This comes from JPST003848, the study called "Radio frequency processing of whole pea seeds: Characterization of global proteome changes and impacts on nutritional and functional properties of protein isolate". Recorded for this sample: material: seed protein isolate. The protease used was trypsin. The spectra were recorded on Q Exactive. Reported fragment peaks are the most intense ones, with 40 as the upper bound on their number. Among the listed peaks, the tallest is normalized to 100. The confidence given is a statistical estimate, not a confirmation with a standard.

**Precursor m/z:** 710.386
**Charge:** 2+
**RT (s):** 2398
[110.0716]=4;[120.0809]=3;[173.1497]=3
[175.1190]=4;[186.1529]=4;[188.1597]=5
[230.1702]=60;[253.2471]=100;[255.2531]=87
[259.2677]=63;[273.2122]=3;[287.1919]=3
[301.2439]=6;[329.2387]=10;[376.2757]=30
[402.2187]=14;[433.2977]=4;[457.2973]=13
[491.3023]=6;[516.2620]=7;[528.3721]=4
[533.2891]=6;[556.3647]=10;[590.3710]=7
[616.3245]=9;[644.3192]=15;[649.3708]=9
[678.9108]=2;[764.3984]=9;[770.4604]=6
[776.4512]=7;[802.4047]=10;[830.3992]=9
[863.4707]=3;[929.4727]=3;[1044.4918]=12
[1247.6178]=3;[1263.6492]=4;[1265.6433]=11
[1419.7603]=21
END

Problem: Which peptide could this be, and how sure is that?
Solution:
1. (tmt)-GDNQWVDK(tmt) | very high

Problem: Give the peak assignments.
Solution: 230.1702: tag ion, 376.2757: y1, 1419.7603: precursor, 644.3192: b4, 402.2187: b2, 1044.4918: b7, 802.4047: a5, 616.3245: a4, 830.3992: b5, 590.3710: y3, 776.4512: y4, 516.2620: b3, 491.3023: y2, 929.4727: b6, 287.1919: b1

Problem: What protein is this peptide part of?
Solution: Elongation factor Tu (KIW84_053455, A0A9D4WT90, Pisum sativum), residues 270 to 277.